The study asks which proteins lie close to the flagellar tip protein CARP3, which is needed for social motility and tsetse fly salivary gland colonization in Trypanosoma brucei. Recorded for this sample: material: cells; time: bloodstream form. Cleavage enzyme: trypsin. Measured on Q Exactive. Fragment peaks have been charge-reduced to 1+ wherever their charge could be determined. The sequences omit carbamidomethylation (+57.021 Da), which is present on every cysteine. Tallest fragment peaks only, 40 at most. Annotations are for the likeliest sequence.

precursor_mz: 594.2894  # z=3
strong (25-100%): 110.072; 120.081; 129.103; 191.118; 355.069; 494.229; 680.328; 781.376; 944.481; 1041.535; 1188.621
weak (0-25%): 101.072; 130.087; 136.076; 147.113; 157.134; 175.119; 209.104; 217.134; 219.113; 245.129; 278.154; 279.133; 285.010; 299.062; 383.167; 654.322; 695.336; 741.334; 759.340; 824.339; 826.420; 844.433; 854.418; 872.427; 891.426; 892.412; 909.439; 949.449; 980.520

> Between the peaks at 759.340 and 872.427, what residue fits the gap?
The step is 113.087; leucine or isoleucine (L/I) has residue mass 113.084 and matches it.

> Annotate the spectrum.
y1+ +K at 147.113, y2+ +M at 278.154, y4+ +SE at 494.229, y6+ +SV at 680.328, y7+ +T at 781.376, y8+ +Q at 909.439, b2+ +FA at 219.113, b8+ at 759.340, b9+ +L at 872.427, y1-H2O+ at 129.103, y1-NH3+ at 130.087, y8-H2O+ at 891.426, y8-NH3+ at 892.412, b8-H2O+ at 741.334, b9-H2O+ at 854.418, a2+ at 191.118, a9+ at 844.433, int. HA at 209.104, int. ASSH at 383.167, imm. Q at 101.072, imm. H at 110.072, imm. F at 120.081

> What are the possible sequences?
{"FASSHAGTLQTSVSEMK": "99%"}

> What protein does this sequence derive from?
C2 domain-containing protein (Tb11.02.1980, Q385X5), residues 426 to 442.

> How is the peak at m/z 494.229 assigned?
Assignment for m/z 494.229: y4+, i.e. the last 4 residues (SEMK), charge 1+.

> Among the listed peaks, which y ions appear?
y1, y2, y4, y6, y7 and y8.